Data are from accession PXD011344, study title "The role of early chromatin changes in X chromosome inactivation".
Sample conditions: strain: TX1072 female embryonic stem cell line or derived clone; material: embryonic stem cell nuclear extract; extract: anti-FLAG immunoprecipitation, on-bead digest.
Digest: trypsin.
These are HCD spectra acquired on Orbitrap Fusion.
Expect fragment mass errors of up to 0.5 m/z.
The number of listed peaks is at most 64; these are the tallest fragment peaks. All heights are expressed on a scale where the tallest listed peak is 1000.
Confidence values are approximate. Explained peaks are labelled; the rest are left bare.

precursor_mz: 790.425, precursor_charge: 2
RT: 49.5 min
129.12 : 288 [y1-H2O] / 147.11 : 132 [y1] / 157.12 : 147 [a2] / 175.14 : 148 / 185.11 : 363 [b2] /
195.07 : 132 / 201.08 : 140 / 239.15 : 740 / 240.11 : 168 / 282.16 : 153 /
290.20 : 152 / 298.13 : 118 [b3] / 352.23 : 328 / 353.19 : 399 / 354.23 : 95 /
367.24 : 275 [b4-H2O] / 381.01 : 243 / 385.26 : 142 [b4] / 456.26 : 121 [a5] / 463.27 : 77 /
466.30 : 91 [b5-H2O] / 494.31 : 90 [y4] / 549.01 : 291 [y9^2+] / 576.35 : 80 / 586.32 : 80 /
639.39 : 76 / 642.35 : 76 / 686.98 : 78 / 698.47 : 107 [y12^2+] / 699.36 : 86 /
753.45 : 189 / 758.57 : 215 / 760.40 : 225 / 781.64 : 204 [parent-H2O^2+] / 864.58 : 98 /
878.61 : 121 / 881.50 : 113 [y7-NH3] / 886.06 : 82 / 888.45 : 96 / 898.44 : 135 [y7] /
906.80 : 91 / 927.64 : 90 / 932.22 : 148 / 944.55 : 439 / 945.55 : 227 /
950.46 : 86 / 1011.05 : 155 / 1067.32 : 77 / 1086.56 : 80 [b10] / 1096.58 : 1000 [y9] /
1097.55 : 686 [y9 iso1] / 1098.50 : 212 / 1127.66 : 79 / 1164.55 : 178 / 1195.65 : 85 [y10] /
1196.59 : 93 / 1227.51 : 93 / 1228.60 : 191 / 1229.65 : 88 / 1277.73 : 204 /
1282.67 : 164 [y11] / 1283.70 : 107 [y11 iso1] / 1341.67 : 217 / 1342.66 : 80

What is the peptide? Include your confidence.
LALSVPTEKFESMK
Confidence in the match: very strong
Other possibilities: none

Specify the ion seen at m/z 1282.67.
That's y11 at m/z 1282.67, in other words the last 11 residues (SVPTEKFESMK), charge 1+.